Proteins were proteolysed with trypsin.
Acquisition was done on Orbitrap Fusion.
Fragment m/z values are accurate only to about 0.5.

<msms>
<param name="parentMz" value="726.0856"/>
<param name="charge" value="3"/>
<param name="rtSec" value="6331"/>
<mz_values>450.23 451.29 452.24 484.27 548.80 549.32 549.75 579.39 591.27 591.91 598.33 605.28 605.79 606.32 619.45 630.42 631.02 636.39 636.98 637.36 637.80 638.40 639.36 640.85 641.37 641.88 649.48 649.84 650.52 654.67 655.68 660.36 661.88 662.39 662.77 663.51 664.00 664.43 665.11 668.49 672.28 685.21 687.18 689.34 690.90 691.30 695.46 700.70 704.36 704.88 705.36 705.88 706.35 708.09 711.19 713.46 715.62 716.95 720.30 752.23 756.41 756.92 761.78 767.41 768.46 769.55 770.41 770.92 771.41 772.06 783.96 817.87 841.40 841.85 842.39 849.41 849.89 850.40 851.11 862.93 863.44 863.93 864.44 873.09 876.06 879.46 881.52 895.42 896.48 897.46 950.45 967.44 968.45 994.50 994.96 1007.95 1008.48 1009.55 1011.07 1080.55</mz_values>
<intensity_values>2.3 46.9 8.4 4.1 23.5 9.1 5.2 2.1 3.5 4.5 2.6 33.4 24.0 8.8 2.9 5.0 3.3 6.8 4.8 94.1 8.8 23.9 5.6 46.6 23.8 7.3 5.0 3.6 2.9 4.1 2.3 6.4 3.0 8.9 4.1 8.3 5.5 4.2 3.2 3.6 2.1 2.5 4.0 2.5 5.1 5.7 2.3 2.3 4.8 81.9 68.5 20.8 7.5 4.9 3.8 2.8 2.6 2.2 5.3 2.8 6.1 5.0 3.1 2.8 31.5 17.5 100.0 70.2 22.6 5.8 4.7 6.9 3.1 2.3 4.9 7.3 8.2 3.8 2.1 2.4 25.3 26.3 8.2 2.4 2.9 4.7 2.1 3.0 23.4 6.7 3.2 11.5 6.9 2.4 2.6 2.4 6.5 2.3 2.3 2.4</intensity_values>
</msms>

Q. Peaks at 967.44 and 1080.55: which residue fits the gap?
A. Gap 113.11: leucine or isoleucine (L/I), residue mass 113.08.

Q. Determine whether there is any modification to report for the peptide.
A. Yes, namely a TMTpro tag on the N-terminus and a TMTpro tag on K13.

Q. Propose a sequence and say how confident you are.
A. (+304.21)-LIVHAEELAQMWK(+304.21), probability 99%

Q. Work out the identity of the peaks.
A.
451.29	y1
452.24	y1 isotope
548.80	b7^2
605.28	y7^2 or b8^2
630.42	b3
637.36	y2
640.85	b9^2
704.88	b10^2
767.41	b4
768.46	y3
769.55	y3 isotope
770.41	b11^2
863.93	b12^2
896.48	y4
897.46	y4 isotope
967.44	y5
968.45	y5 isotope
1080.55	y6

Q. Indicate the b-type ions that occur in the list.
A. b3, b4, b7, b9, b10, b11 and b12.

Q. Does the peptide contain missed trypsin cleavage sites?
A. No missed sites.

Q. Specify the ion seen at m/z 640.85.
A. The peak at m/z 640.85 belongs to b9^2, i.e. the first 9 residues (LIVHAEELA), charge 2+.

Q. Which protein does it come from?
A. Rhophilin associated tail protein 1B (ROPN1B, F7HPU8), residues 83 to 95; number of other genes with the same peptide: 2.